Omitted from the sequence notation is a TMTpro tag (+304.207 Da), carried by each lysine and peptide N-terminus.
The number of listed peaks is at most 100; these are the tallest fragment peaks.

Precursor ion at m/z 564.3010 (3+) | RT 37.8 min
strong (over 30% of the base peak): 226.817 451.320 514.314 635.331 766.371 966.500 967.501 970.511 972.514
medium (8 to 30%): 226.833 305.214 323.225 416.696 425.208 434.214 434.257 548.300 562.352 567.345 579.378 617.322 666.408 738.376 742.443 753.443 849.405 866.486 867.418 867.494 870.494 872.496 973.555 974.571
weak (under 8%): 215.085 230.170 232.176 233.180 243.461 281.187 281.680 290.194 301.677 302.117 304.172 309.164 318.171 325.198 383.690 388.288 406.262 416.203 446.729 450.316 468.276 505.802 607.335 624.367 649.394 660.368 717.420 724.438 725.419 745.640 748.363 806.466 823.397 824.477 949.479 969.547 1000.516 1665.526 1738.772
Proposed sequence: ENSMTASSQK [99%]
PTMs: only the fixed ones
Calculated mass: 1689.8853 Da
Precursor error: -2.4 ppm
Intensity explained: 37%
Backbone bonds with an ion: 9 of 9
Source protein: Uncharacterized conserved (Bd1075, Q6MNZ7)
Taxon: Bdellovibrio bacteriovorus
Observed mass: 1689.881 Da
Peak assignments:
* 281.68 = y(2)-NH3^2
* 290.19 = y(2)^2
* 305.21 = intact tag
* 325.20 = y(3)-NH3^2
* 406.26 = a(1)
* 434.26 = b(1)
* 451.32 = y(1)
* 548.30 = b(2)
* 562.35 = y(2)-NH3
* 579.38 = y(2)
* 607.34 = a(3)
* 617.32 = b(3)-H2O
* 635.33 = b(3)
* 666.41 = y(3)
* 738.38 = a(4)
* 748.36 = b(4)-H2O
* 753.44 = y(4)
* 766.37 = b(4)
* 806.47 = y(5)-H2O
* 824.48 = y(5)
* 849.41 = b(5)-H2O
* 867.42 = b(5)

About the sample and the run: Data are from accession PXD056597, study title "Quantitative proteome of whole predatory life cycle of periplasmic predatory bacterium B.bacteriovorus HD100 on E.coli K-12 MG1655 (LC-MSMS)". The origin of the sample is Bdellovibrio bacteriovorus HD100. Sample details: strain: HD100 and K-12 MG1655; material: cell pellet; genotype: wild type; medium: Ca/HEPES buffer. Digestion was done with trypsin. Spectrometer: Orbitrap Fusion Lumos.